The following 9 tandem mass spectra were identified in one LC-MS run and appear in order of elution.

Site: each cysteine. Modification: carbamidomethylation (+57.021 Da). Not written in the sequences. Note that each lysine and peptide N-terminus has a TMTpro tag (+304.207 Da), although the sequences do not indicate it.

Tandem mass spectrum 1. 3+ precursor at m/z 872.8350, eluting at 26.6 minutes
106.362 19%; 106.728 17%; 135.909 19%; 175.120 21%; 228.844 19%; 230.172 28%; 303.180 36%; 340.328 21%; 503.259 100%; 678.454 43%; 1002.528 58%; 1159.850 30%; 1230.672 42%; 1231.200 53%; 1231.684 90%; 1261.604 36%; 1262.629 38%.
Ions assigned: 175.120 y1 | 303.180 y2 | 503.259 y4 | 1002.528 y9 | 1261.604 y12 | 678.454 b4++
Likeliest peptide: KKADGSDLISADAEQR [fairly confident, 90%]
Calculated monoisotopic mass: 2615.4700 Da | Error: +5.0 ppm | Protein match: PEX5-related protein (Pex5l, Q8C437) | Residues: 80-95

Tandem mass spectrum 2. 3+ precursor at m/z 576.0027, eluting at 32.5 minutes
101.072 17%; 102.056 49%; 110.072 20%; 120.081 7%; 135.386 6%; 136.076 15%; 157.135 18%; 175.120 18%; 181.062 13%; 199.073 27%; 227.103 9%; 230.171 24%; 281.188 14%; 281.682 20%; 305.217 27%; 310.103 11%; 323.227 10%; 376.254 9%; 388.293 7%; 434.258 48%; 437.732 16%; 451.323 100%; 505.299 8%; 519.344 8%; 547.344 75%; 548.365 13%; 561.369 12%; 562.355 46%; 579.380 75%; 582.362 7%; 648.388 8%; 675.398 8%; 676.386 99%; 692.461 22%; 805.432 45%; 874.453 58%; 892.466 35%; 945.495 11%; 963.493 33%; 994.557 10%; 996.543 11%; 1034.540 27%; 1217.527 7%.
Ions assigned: 451.323 y1 | 579.380 y2 | 692.461 y3 | 434.258 b1 | 547.344 b2 | 676.386 b3 | 805.432 b4 | 892.466 b5 | 963.493 b6 | 1034.540 b7 | 561.369 y2-H2O | 562.355 y2-NH3 | 281.682 y2-NH3++ | 874.453 b5-H2O | 945.495 b6-H2O | 519.344 a2 | 648.388 a3 | 101.072 imm(Q) | 102.056 imm(E) | 305.217 intact tag
Likeliest peptide: ELEESAAIQK [confident, 99%]
Calculated monoisotopic mass: 1724.9806 Da | Error: +3.3 ppm | Protein match: Monoacylglycerol lipase ABHD6 (Abhd6, Q8R2Y0) | Residues: 190-199

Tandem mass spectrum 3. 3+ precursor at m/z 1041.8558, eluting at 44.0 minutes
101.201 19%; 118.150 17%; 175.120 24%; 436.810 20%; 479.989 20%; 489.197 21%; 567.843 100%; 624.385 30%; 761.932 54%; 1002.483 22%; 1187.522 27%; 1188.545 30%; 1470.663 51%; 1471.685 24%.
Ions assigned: 175.120 y1 | 1187.522 y11 | 1470.663 y13 | 567.843 b5++ | 624.385 b6++ | 761.932 b9++
Likeliest peptide: KNPADISMGMPWSYSTGEATSER [fairly confident, 90%]
Calculated monoisotopic mass: 3122.5298 Da | Error: +5.0 ppm | Protein match: Ubiquitin carboxyl-terminal hydrolase 54 (Usp54, Q8BL06) | Residues: 976-998

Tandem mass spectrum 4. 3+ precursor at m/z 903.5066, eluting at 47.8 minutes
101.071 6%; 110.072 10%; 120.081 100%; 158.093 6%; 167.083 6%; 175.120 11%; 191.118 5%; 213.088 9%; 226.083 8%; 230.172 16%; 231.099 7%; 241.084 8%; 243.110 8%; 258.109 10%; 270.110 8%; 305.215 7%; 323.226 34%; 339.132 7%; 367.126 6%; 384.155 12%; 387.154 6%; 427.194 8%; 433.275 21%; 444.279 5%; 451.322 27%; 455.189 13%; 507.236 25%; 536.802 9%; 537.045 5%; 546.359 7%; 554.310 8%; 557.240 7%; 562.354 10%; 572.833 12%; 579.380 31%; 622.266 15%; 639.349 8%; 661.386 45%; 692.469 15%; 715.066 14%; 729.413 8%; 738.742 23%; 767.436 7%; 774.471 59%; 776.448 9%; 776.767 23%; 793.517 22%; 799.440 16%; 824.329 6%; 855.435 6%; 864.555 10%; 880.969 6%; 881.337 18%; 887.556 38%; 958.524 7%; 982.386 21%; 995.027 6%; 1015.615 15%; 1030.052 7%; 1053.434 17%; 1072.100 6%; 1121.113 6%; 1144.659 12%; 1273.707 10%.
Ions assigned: 451.322 y1 | 579.380 y2 | 692.469 y3 | 793.517 y4 | 864.555 y5 | 433.275 b1 | 546.359 b2 | 661.386 b3 | 774.471 b4 | 887.556 b5 | 1015.615 b6 | 1144.659 b7 | 1273.707 b8 | 562.354 y2-NH3 | 387.154 int QEE | 101.071 imm(Q) | 305.215 intact tag
Likeliest peptide: QIDLLQEEVTENQATIQK [confident, 99%]
Calculated monoisotopic mass: 2707.4889 Da | Error: +3.3 ppm | Protein match: Golgb1 protein (Golgb1, B2RWW2) | Residues: 1101-1118

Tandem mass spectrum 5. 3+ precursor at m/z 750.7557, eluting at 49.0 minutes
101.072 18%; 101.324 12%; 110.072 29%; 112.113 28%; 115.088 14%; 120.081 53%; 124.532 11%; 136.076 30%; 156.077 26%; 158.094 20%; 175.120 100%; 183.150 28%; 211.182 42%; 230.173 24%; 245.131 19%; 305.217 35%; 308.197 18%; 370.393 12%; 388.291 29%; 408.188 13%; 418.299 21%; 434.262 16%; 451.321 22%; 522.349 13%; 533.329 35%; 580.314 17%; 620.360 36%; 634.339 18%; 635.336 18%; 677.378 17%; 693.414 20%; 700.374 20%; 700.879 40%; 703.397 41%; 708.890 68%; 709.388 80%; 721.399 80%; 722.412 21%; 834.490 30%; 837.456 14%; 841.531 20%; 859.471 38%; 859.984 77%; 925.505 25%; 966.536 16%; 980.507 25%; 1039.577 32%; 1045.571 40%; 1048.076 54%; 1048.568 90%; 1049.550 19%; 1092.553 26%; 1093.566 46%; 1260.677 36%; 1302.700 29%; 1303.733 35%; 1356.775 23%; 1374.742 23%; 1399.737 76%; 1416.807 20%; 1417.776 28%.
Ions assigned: 175.120 y1 | 580.314 y4 | 708.890 y11++ | 859.471 y14++ | 418.299 b1 | 533.329 b2 | 620.360 b3 | 834.490 b5 | 158.094 y1-NH3 | 1092.553 y8-NH3 | 1302.700 y10-NH3 | 1399.737 y11-NH3 | 700.374 y11-NH3++ | 703.397 b4-H2O | 308.197 int IPP | 120.081 imm(F) | 136.076 imm(Y) | 305.217 intact tag | 709.388 y11++ isotope
Likeliest peptide: LDSTIPPLPFREEIYR [fairly confident, 90%]
Calculated monoisotopic mass: 2249.2381 Da | Error: +3.2 ppm | Protein match: Fatty-acid amide hydrolase 1 (Faah, O08914) | Residues: 305-320

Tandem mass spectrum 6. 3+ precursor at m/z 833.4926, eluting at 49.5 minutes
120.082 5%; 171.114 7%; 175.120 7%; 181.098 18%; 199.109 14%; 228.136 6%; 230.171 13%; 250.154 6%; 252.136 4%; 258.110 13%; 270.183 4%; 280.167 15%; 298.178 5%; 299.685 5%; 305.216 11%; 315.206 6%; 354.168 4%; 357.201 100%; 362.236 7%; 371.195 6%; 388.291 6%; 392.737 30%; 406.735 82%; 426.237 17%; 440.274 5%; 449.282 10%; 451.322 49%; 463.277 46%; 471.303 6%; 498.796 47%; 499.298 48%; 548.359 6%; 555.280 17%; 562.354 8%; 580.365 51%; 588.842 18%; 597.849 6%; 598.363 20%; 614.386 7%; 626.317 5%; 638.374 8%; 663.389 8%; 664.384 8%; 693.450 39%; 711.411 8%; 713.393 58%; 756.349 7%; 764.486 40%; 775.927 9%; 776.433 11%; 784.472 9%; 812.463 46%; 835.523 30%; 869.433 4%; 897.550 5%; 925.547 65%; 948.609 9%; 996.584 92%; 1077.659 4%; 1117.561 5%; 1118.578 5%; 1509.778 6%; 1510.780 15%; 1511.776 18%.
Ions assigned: 451.322 y1 | 580.365 y2 | 693.450 y3 | 764.486 y4 | 835.523 y5 | 948.609 y6 | 1077.659 y7 | 362.236 b1 | 499.298 b2 | 250.154 b2++ | 598.363 b3 | 299.685 b3++ | 713.393 b4 | 357.201 b4++ | 812.463 b5 | 406.735 b5++ | 925.547 b6 | 463.277 b6++ | 996.584 b7 | 498.796 b7++ | 597.849 b9++ | 711.411 b11++ | 775.927 b12++ | 562.354 y2-H2O | 588.842 b9-H2O++ | 638.374 b10-H2O++ | 471.303 a2 | 784.472 a5 | 897.550 a6 | 171.114 int PT-CO | 181.098 int PT-H2O | 199.109 int PT | 228.136 int VQ | 258.110 int QE | 280.167 int PTV-H2O | 298.178 int PTV | 371.195 int QEL | 426.237 int PTVQ | 555.280 int PTVQE | 305.216 intact tag | 776.433 b12++ isotope
Likeliest peptide: GHVDVLAPTVQELAALEK [confident, 99%]
Calculated monoisotopic mass: 2497.4401 Da | Error: +6.3 ppm | Protein match: ATP-dependent RNA helicase DDX1 (Ddx1, Q91VR5) | Residues: 703-720

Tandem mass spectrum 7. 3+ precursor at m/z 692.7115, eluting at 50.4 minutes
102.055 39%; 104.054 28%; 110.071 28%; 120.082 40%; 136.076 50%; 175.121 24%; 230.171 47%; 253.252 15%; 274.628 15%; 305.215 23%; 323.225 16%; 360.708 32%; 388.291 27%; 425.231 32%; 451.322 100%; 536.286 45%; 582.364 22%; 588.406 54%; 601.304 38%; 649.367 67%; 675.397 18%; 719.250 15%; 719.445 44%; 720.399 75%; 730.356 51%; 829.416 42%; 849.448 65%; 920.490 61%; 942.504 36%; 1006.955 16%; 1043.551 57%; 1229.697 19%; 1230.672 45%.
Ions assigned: 175.121 y1 | 601.304 y5 | 730.356 y6 | 829.416 y7 | 942.504 y8 | 1043.551 y9 | 536.286 b2 | 649.367 b3 | 720.399 b4 | 849.448 b5 | 920.490 b6 | 1229.697 b9-H2O | 102.055 imm(E) | 110.071 imm(H) | 305.215 intact tag
Likeliest peptide: ACLAEAITLVESTHTR [confident, 99%]
Calculated monoisotopic mass: 2075.1006 Da | Error: +5.8 ppm | Protein match: Methylmalonic aciduria type A homolog, mitochondrial (Mmaa, Q8C7H1) | Residues: 96-111

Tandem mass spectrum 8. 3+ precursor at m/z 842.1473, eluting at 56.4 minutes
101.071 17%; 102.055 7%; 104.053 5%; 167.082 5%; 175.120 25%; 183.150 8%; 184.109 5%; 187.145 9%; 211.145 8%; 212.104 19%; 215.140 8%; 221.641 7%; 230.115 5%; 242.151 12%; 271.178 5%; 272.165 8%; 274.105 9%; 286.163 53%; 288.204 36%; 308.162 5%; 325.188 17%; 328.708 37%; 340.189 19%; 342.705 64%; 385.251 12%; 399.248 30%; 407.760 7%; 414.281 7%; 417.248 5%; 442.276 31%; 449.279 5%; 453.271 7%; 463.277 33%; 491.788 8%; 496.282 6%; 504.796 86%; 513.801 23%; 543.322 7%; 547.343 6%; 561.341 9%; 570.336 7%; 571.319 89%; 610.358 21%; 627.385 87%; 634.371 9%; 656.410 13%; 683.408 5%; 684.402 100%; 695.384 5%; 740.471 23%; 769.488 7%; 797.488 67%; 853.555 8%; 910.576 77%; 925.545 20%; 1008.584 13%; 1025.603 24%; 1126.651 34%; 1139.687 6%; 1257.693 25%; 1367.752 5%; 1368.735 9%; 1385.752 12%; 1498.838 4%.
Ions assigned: 175.120 y1 | 288.204 y2 | 417.248 y3 | 627.385 y5 | 740.471 y6 | 853.555 y7 | 910.576 y8 | 1025.603 y9 | 1126.651 y10 | 1257.693 y11 | 1385.752 y12 | 1498.838 y13 | 442.276 b1 | 221.641 b1++ | 571.319 b2 | 286.163 b2++ | 684.402 b3 | 342.705 b3++ | 797.488 b4 | 399.248 b4++ | 925.545 b5 | 463.277 b5++ | 513.801 b6++ | 1139.687 b7 | 634.371 b8++ | 271.178 y2-NH3 | 610.358 y5-NH3 | 1367.752 y12-H2O | 1368.735 y12-NH3 | 1008.584 b6-H2O | 504.796 b6-H2O++ | 561.341 b7-H2O++ | 414.281 a1 | 543.322 a2 | 656.410 a3 | 769.488 a4 | 183.150 int IP-CO | 187.145 int TL-CO | 211.145 int IP | 212.104 int QT-H2O | 215.140 int TL | 230.115 int QT | 242.151 int IQ | 274.105 int TDG | 340.189 int PLE | 453.271 int IPLE | 101.071 imm(Q) | 102.055 imm(E) | 104.053 imm(M)
Likeliest peptide: HEIIQTLQMTDGLIPLEIR [confident, 99%]
Calculated monoisotopic mass: 2523.4055 Da | Error: +5.8 ppm

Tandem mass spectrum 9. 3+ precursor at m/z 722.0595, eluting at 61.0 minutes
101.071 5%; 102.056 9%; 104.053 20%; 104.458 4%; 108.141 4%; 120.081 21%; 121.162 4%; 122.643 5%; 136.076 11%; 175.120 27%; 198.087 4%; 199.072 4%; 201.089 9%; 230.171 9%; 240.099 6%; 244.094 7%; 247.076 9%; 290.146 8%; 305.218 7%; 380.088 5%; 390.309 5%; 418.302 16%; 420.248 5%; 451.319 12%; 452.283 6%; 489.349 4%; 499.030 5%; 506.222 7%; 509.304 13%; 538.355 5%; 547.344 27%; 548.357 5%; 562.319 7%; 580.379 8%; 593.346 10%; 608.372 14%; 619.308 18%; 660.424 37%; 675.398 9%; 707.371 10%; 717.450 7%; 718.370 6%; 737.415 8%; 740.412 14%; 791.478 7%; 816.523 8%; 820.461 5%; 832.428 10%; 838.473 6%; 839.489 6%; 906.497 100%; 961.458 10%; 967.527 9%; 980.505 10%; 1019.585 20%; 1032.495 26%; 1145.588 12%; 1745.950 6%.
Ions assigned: 175.120 y1 | 290.146 y2 | 506.222 y4 | 619.308 y5 | 718.370 y6 | 832.428 y7 | 961.458 y8 | 1032.495 y9 | 1145.588 y10 | 418.302 b1 | 547.344 b2 | 660.424 b3 | 791.478 b4 | 906.497 b5 | 1019.585 b6 | 1745.950 b13 | 201.089 y3-H2O++ | 390.309 a1 | 244.094 int EN | 247.076 int MD | 102.056 imm(E) | 104.053 imm(M) | 305.218 intact tag
Likeliest peptide: LELMDIIAENVLSEDR [confident, 99%]
Calculated monoisotopic mass: 2163.1418 Da | Error: +6.9 ppm | Protein match: Vacuolar protein sorting-associated protein 33A (Vps33a, Q9D2N9) | Residues: 87-102
Another precursor seems to contribute: FGVEQDVDMVFASFIR [z=3] - 509.304 b2 | 593.346 y5 | 608.372 b3 | 737.415 b4 | 740.412 y6 | 980.505 b6

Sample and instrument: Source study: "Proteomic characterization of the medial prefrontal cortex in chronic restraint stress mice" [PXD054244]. This sample is of Mus musculus origin. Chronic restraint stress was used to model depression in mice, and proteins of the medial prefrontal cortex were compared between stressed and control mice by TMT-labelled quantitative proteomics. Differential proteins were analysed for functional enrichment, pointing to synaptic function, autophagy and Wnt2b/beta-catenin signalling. Recorded for this sample: material: medial prefrontal cortex. Digested with trypsin. The measurements were made on Orbitrap Fusion Lumos.